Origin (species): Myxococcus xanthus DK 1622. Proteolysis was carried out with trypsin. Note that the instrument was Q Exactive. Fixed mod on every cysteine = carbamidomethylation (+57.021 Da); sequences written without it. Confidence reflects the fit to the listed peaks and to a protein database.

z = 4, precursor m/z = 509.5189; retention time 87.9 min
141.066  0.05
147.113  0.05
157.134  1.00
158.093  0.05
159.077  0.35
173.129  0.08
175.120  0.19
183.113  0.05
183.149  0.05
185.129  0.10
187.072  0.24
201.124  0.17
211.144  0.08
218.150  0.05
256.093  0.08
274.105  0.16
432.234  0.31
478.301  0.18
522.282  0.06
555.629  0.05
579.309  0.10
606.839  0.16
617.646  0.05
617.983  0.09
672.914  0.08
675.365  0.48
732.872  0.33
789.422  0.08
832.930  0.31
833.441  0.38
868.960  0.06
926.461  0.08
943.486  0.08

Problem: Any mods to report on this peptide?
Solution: No, none to report.

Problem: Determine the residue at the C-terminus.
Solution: That is arginine (R).

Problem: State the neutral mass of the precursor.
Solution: First m/z − 1.00728, then × 4: 2034.046 Da.

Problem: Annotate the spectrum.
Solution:
- y1 +R, 175.120
- y3 +WA, 432.234
- y7, 943.486
- y9^2+ +LR, 606.839
- y10^2+ +H, 675.365
- y11^2+ +D, 732.872
- y12^2+ +L, 789.422
- y13^2+ +S, 832.930
- y13^3+, 555.629
- y14^3+ +A, 579.309
- y15^3+ +D, 617.646
- b2 +AI, 185.129
- y1-NH3, 158.093
- y7-NH3, 926.461
- a2, 157.134
- int(AS-H2O), 141.066
- int(AS), 159.077
- int(SL-CO), 173.129
- int(SL-H2O), 183.113
- int(DA), 187.072
- int(SL), 201.124
- int(DAS-H2O), 256.093
- int(DAS), 274.105
- int(DHLR), 522.282
- y15^3+ iso1, 617.983

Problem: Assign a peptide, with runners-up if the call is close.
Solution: AIDASLDHLRPWLDWAR
Confidence: confident, 99%
Runners-up: -

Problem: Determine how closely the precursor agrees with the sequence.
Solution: Error +1.4 ppm vs. calculated m/z 509.5182.

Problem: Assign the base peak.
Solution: The peak at m/z 157.134 belongs to a2, i.e. the first 2 residues (AI), charge 1+, minus CO.

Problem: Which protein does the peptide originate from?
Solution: Acetyltransferase, GNAT family (MXAN_1633, Q1DBT8), residues 33 to 49.